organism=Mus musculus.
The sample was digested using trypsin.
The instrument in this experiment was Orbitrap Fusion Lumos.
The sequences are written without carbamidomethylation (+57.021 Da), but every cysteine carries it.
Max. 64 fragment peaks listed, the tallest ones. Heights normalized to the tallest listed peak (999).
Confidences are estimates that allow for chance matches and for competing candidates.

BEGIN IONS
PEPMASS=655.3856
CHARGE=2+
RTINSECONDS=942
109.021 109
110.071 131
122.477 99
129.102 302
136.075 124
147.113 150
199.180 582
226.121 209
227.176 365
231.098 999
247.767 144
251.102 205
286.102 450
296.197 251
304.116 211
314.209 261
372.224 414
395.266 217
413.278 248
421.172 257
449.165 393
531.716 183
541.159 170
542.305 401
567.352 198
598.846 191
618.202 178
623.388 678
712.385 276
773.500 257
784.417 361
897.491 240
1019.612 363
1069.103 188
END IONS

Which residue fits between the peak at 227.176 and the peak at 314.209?
The gap is 87.033, which matches serine (S), residue mass 87.032.

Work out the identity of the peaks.
147.113 [y1 +K]; 372.224 [y3 +PQ]; 784.417 [y6 +KHM[+15.9949]]; 897.491 [y7 +L]; 542.305 [y9^2+ +SV]; 598.846 [y10^2+ +L]; 227.176 [b2 +LL]; 314.209 [b3 +S]; 413.278 [b4 +V]; 129.102 [y1-18]; 296.197 [b3-18]; 395.266 [b4-18]; 773.500 [b7-18]; 199.180 [a2]; 623.388 [parent-64^2+]; 226.121 [internal PQ]; 110.071 [H immonium]

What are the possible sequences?
LLSVLKHM[+15.9949]PQK
Confidence in the match: confident, 99%